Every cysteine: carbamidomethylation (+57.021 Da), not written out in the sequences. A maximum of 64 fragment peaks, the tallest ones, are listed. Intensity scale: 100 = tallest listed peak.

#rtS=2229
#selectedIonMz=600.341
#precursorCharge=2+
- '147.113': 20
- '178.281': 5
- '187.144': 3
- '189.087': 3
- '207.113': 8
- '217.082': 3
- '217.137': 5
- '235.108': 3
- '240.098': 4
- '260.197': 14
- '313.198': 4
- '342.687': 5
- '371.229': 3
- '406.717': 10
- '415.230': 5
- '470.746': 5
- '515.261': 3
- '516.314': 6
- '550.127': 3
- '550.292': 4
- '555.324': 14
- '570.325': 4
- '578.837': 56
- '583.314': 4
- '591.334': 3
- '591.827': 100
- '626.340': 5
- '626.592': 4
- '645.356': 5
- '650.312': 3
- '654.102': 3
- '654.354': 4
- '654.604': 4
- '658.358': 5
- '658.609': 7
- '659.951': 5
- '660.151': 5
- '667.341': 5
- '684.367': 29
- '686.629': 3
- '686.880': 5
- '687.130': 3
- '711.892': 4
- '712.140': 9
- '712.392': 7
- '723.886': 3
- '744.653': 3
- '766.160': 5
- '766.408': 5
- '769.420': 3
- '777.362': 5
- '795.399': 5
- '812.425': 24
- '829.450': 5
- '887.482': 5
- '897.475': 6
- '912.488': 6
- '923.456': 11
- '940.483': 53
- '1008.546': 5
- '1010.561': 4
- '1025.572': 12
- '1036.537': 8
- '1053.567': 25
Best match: (carb)-LREIEQQIK
Reliability: 80%
Lower-ranked matches: n/a
Peak identities: y1 = 147.113 | y2 = 260.197 | b2 = 313.198 | b5(2+) = 342.687 | y3-17 = 371.229 | b6(2+) = 406.717 | b7(2+) = 470.746 | y4 = 516.314 | b4 = 555.324 | precursor-18(2+) = 591.334 | precursor-17(2+) = 591.827 | y5 = 645.356 | b5-17 = 667.341 | b5 = 684.367 | b6-17 = 795.399 | b6 = 812.425 | y7 = 887.482 | a7 = 912.488 | b7-17 = 923.456 | b7 = 940.483 | y8-18 = 1025.572 | b8-17 = 1036.537 | b8 = 1053.567

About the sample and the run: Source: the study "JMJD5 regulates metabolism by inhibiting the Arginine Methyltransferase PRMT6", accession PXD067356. The study covers Homo sapiens and Mus musculus. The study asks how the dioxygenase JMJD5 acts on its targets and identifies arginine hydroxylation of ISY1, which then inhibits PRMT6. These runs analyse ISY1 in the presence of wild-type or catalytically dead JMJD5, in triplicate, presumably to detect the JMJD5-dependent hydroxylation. PAC digest on HILIC beads (KingFisher) with trypsin; nanoLC on 25 cm Aurora C18 column, 70 min gradient; Orbitrap Fusion Lumos, DIA mode (45 windows). Conditions of this sample: genotype: JMJD5 catalytically dead mutant. The proteins underwent trypsin digestion. The fragmentation method was HCD, and the measurements were made on Orbitrap Fusion Lumos.